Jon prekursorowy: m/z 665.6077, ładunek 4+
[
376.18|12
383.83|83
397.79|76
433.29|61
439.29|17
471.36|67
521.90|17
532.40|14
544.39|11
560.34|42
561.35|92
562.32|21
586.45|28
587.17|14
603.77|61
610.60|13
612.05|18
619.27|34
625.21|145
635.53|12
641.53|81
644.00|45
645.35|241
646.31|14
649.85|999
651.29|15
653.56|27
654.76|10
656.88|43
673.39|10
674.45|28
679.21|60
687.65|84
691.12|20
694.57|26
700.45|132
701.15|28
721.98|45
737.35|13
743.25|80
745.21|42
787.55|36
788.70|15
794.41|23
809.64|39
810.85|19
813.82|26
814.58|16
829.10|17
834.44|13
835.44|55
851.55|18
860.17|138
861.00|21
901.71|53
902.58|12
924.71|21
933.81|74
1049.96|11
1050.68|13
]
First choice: [+229.1629]-GLC[+57.0215]PHM[+15.9949]TEDNK[+229.1629]DLIQGK[+229.1629]
P(correct): 99%
Also possible: none
PTMs: a TMT 6/10/11-plex tag on the N-terminus, carbamidomethylation on C3, oxidation on M6, a TMT 6/10/11-plex tag on K11 and a TMT 6/10/11-plex tag on K17
Molecular formula: C105[13C]12H194N27[15N]3O35S2
Calculated monoisotopic mass: 2658.4078 Da
Precursor error: -2.3 ppm
Share of listed intensity explained: 27%
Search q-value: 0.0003
From protein: Protein disulfide-isomerase A3 (Pdia3, P11598)
Protein's organism: Rattus norvegicus
Order not fixed by the main ion series: G1-C3, P4-H5, N10-D12, G16-K17
Ion assignments: {"b5(2+)": 397.79, "y2": 433.29, "b6(2+)": 471.36, "b3": 560.34, "y3": 561.35, "y3 isotope": 562.32, "b8(2+)": 586.45, "b12(3+)": 625.21, "b9(2+)": 644.00, "y4": 674.45, "y8(2+)": 687.65, "y5": 787.55, "y5 isotope": 788.70, "b5": 794.41, "y10(2+)": 809.64, "y11(2+)": 860.17}

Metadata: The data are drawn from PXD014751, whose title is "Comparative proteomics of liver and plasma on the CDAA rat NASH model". Taxonomy: Rattus norvegicus. Conditions of this sample: strain: Han Wistar (RjHan:WI); time: 12 weeks on diet; diet: CDAA and CSAA animals mixed in one TMT plex. Cleaved with trypsin. The instrument was Orbitrap Fusion Lumos, and the fragmentation method was CID. The fragment scans are low resolution (about ±0.5 m/z).